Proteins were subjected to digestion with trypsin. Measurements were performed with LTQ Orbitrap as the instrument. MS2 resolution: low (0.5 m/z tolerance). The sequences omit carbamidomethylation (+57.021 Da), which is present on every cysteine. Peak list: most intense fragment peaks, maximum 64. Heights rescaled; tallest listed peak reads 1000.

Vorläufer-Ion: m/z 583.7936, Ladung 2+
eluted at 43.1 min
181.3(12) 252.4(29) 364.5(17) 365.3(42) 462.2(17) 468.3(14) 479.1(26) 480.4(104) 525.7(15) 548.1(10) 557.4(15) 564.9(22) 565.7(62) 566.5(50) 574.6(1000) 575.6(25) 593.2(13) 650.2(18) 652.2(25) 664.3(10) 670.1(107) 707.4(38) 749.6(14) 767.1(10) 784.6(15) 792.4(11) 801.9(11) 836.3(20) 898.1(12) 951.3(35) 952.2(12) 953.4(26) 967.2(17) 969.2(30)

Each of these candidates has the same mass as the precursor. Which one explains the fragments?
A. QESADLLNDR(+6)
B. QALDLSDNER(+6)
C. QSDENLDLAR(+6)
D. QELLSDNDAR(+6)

C - QSDENLDLAR(+6).

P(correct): 0.99
Identified fragments: 252.4 (y2) | 365.3 (y3) | 480.4 (y4) | 574.6 (precursor-H2O²⁺) | 670.1 (b6-NH3) | 707.4 (y6)